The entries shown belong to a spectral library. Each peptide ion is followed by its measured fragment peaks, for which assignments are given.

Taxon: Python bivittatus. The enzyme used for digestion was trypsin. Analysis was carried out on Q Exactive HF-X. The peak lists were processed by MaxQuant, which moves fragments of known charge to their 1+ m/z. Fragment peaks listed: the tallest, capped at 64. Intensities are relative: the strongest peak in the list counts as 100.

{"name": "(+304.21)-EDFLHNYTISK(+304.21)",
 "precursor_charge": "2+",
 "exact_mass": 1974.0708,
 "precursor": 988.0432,
 "peaks": {"1818.9569": 100, "809.4364": [66, "b4"], "1814.9427": 61, "549.2841": [56, "b2"], "538.3519": [53, "y2"], "696.3521": [49, "b3"], "1060.5372": [43, "b6"], "1166.6483": [41, "y7"], "1029.5897": [41, "y6"], "451.3199": [39, "y1"], "1958.0583": 34, "752.4835": [30, "y4"], "1223.6022": [27, "b7"], "915.5472": [26, "y5"], "230.1701": 26, "1306.6373": [24, "b8-H2O"], "1801.9380": 24, "651.4362": [21, "y3"], "947.4976": [21, "b5 iso1"], "946.4949": [17, "b5"], "305.2143": [17, "whole tag"], "1437.7322": [17, "b9"], "434.2569": [16, "b1"], "1427.8037": 15, "781.4416": [15, "a4"], "1324.6479": [14, "b8"], "233.1801": 14, "1797.9233": 14, "1565.9376": 12, "704.3722": 10, "388.2890": 10, "1195.6068": [9, "a7"], "668.3571": [9, "a3"], "110.0716": [9, "imm. H"], "1420.7217": 9, "1279.7314": [9, "y8"], "919.5037": [8, "a5 iso1"], "2802.4780": 8, "918.4998": [8, "a5"], "1525.7720": 7, "1052.6409": 7, "1032.5433": [7, "a6"], "1280.6244": 6, "1541.8280": [6, "y10"], "1507.7559": 6, "1746.9196": 6, "1298.6187": 6, "406.2620": [5, "a1"], "1397.6862": 5, "232.1770": 5, "724.3903": 5, "1010.5235": 5, "323.2252": 5, "967.4789": 5, "1671.8683": 4, "468.2779": 4, "138.0549": 4, "1282.6163": 4, "1743.9030": 4, "596.3361": 4, "252.1086": [4, "int HN"], "1115.6263": 4, "175.1190": 3, "1149.6309": [3, "y7-NH3"]}}
Match probability: 99%

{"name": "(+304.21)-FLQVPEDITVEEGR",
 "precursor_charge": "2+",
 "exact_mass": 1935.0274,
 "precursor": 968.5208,
 "peaks": {"1937.0369": 100, "1779.9135": 70, "1144.5479": [59, "y10"], "693.4258": [43, "b3"], "1775.8997": 39, "803.4258": [39, "y7"], "792.4943": [35, "b4"], "452.2829": [31, "b1"], "565.3672": [19, "b2"], "1485.7618": 19, "1243.6166": [16, "y11"], "232.1404": [12, "y2"], "424.2879": [12, "a1"], "1371.6748": [10, "y12"], "361.1830": [10, "y3"], "1762.8929": 9, "1582.7853": 9, "764.4058": 9, "305.2144": [9, "whole tag"], "230.1702": 9, "918.4528": [8, "y8"], "1354.6548": [7, "y12-NH3"], "323.2249": 7, "1133.6171": [7, "b7"], "175.1190": [7, "y1"], "764.5004": [6, "a4"], "342.1295": [6, "int PED"], "1009.5802": 6, "1063.5514": 5, "1807.9052": 5, "665.4310": [5, "a3"], "690.3416": [5, "y6"], "1758.8795": 4, "1729.8514": 4, "451.3198": 4, "1632.8307": 4, "1704.8689": 4, "1707.8763": 4, "233.1803": 4, "879.4316": 3, "490.2256": [3, "y4"], "992.5159": 3, "582.3940": 3, "1323.7043": 3, "538.2509": 3, "651.3209": 3, "110.0717": 3, "537.3733": [2, "a2"], "960.0159": [2, "precursor-NH3^2"], "455.2140": [2, "int PEDI"], "1176.6376": 2, "158.0924": [2, "y1-NH3"], "120.0810": [2, "imm. F"], "589.2944": [2, "y5"], "548.3728": 2, "1126.5319": [2, "y10-H2O"], "232.1766": 2, "1286.8060": 2, "1896.9143": 2, "1410.7372": 2, "1842.9417": 2, "1247.7053": 2, "215.1141": [2, "y2-NH3"], "1047.4951": [2, "y9"]}}
Match probability: 99%

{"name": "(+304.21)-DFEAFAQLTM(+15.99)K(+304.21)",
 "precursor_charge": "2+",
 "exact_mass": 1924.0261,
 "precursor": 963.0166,
 "peaks": {"1861.0365": 100, "1925.0410": [84, "precursor"], "451.3200": [54, "y1"], "1699.8964": 51, "1113.5540": [34, "b7"], "230.1703": 32, "305.2143": [32, "whole tag"], "1768.9279": 31, "420.2415": [30, "b1"], "767.3892": [29, "b4"], "985.4964": [28, "b6"], "914.4579": [27, "b5"], "696.3524": [27, "b3"], "1764.9025": 23, "1704.9132": 23, "376.2517": 21, "323.2252": 19, "534.3573": [19, "y2-CH4SO"], "175.1191": 18, "635.4048": [18, "y3-CH4SO"], "110.0717": 18, "233.1803": 16, "388.2888": 15, "1226.6388": [15, "b8"], "1107.5370": 14, "850.4423": 14, "120.0810": [13, "imm. F"], "947.5864": [12, "y6-CH4SO"], "699.4030": [11, "y3"], "361.2193": 11, "136.0758": 11, "748.4894": [10, "y4-CH4SO"], "1767.9216": 10, "232.1771": 10, "1703.9043": 10, "865.4131": 9, "1002.5213": 9, "1327.6846": [9, "b9"], "1870.0562": 9, "567.3090": [8, "b2"], "817.5175": 8, "1824.9354": 8, "489.3356": 8, "1682.8765": 8, "418.2982": 8, "183.1493": 8, "227.1029": 8, "886.4657": [8, "a5"], "1165.6868": [7, "y8-CH4SO"], "1094.6530": [7, "y7-CH4SO"], "876.5468": [7, "y5-CH4SO"], "1763.9137": 7, "1356.7198": 7, "598.3561": [7, "y2"], "602.4197": 7, "348.2568": 7, "1843.0227": 7, "1059.6458": 7, "666.4114": 7, "436.2547": 7, "276.2164": 6, "1085.5583": [6, "a7"], "1222.5688": 6, "1309.6731": [6, "b9-H2O"]}}
Match probability: 99%

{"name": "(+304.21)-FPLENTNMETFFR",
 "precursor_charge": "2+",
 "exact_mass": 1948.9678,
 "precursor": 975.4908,
 "peaks": {"1793.8513": 100, "1498.6991": [65, "y12"], "452.2826": [47, "b1"], "1949.9700": [45, "precursor"], "424.2878": [28, "a1"], "1776.8296": 15, "305.2142": [14, "whole tag"], "1159.5192": [13, "y9"], "570.3033": [9, "y4"], "175.1189": [9, "y1"], "230.1701": 8, "1288.5629": [7, "y10"], "1720.8109": 6, "1821.8479": 5, "791.4633": [5, "b4"], "1749.8282": 5, "1645.7657": 5, "1931.9550": 4, "662.4197": [4, "b3"], "1401.6459": [4, "y11"], "1045.4771": [4, "y8"], "120.0810": [4, "imm. F"], "1454.6752": 3, "1481.6765": [3, "y12-NH3"], "1130.5399": 3, "183.1491": [3, "int PL-CO"], "944.4284": [3, "y7"], "305.1606": [3, "y2-NH3"], "1251.6344": [3, "b8"], "248.1936": 3, "1142.4871": [2, "y9-NH3"], "815.4741": 2, "1120.5934": [2, "b7"], "304.2302": 2, "905.5035": [2, "b5"], "469.2557": [2, "y3"], "1006.5518": [2, "b6"], "927.4033": [2, "y7-NH3"], "830.3853": [2, "y6"], "1771.8116": 2, "465.3353": 2, "699.3464": [2, "y5"], "322.1871": [2, "y2"], "1480.6899": [2, "y12-H2O"], "211.1442": [2, "int PL"], "1733.8136": 2, "549.3365": [2, "b2"], "1380.6790": [2, "b9"], "451.2799": 2, "158.0923": [2, "y1-NH3"], "632.4295": 2, "340.1864": [2, "int PLE"], "1702.7867": 2, "452.2333": [1, "y3-NH3"], "1271.5389": [1, "y10-NH3"], "233.1799": 1, "634.4249": [1, "a3"], "848.4432": 1, "454.2291": [1, "int PLEN"], "173.1496": 1, "420.2412": 1, "323.2246": 1, "110.0716": 1, "929.4023": 1}}
Match probability: 99%

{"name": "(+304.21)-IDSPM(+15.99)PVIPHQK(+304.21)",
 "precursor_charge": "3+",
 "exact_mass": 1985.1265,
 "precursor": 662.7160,
 "peaks": {"813.4904": [100, "y4"], "864.4456": [73, "b5"], "716.4375": [45, "y3"], "169.1335": [43, "int PV-CO"], "620.3575": [43, "b3"], "579.3787": [42, "y2"], "800.4477": [34, "b5-CH4SO"], "451.3199": [33, "y1"], "235.1189": [29, "int PH"], "533.3256": [24, "b2"], "996.5688": [18, "b7-CH4SO"], "1122.6932": [17, "y7"], "968.5740": 15, "717.4096": [14, "b4"], "110.0716": [13, "imm. H"], "726.4207": 12, "418.2983": [11, "b1"], "197.1284": [11, "int PV"], "602.3469": [11, "b3-H2O"], "846.4345": [10, "b5-H2O"], "245.0954": [10, "int PM(+15.99)"], "1109.6527": [10, "b8-CH4SO"], "699.3983": [8, "b4-H2O"], "305.2144": [8, "whole tag"], "166.0611": 8, "1060.5659": [8, "b7"], "230.1702": 7, "926.5740": [7, "y5"], "1766.0137": 7, "897.4995": [7, "b6-CH4SO"], "772.4548": 6, "207.1239": [6, "int PH-CO"], "390.3034": [6, "a1"], "658.3708": 6, "689.4147": [6, "a4"], "653.8439": 6, "363.1775": [5, "int PHQ"], "388.2879": 5, "1032.5717": [5, "a7"], "671.4040": 5, "796.4617": [4, "y4-NH3"], "681.4001": 4, "1323.8452": 4, "561.3702": [4, "y2-H2O"], "323.2250": 4, "1922.1343": 4, "782.4363": 4, "1173.6528": [4, "b8"], "653.3545": 3, "1829.0071": 3, "1986.1315": [3, "precursor"], "1760.9973": 3, "266.1245": [3, "int HQ"], "181.0971": 3, "441.2163": [3, "int PM(+15.99)PV"], "592.3625": [3, "a3"], "312.1777": 2, "175.1189": 2, "1081.6580": 2, "1609.8909": 2, "233.1802": 2, "657.3672": 2, "563.3553": 2, "550.3892": 2}}
Match probability: 99%